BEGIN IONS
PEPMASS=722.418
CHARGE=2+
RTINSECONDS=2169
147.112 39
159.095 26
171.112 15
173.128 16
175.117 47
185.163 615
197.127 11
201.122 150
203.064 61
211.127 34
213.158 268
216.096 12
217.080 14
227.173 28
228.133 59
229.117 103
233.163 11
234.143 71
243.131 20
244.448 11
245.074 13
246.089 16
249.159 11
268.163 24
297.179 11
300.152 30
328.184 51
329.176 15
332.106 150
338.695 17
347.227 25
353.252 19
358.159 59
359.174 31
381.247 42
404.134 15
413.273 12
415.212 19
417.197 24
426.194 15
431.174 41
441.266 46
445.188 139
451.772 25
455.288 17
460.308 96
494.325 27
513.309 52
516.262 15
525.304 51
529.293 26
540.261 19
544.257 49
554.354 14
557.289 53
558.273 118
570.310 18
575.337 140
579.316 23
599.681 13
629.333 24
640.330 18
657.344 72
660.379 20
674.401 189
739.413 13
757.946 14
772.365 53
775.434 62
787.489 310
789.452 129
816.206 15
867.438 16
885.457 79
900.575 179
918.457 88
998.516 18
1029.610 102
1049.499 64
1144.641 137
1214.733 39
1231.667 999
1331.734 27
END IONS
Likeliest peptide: LVSDEIIVDLLSK - 99%
Calculated mass: 1442.8232 Da
Share of listed intensity explained: 72%
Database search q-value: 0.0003
Neutral mass: 1442.821 Da
Fragment ions:
m/z 147.112: y1
m/z 173.128: LS-CO internal
m/z 185.163: a2
m/z 201.122: LS internal
m/z 203.064: SD internal
m/z 213.158: b2
m/z 217.080: DE-CO internal
m/z 227.173: II internal
m/z 229.117: DL internal
m/z 234.143: y2
m/z 243.131: EI internal
m/z 245.074: DE internal
m/z 328.184: IVD internal
m/z 332.106: SDE internal
m/z 347.227: y3
m/z 358.159: DEI internal
m/z 415.212: b4
m/z 431.174: VSDE internal
m/z 441.266: IIVD internal
m/z 445.188: SDEI internal
m/z 460.308: y4
m/z 516.262: a5
m/z 544.257: b5
m/z 575.337: y5
m/z 657.344: b6
m/z 674.401: y6
m/z 787.489: y7
m/z 900.575: y8
m/z 1029.610: y9
m/z 1144.641: y10
m/z 1231.667: y11

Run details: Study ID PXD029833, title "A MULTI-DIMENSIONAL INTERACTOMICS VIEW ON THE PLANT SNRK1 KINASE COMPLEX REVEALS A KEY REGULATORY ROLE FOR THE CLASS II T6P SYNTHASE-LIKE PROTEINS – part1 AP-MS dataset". Sampled organism(s): Arabidopsis thaliana. Protease for the digest: trypsin.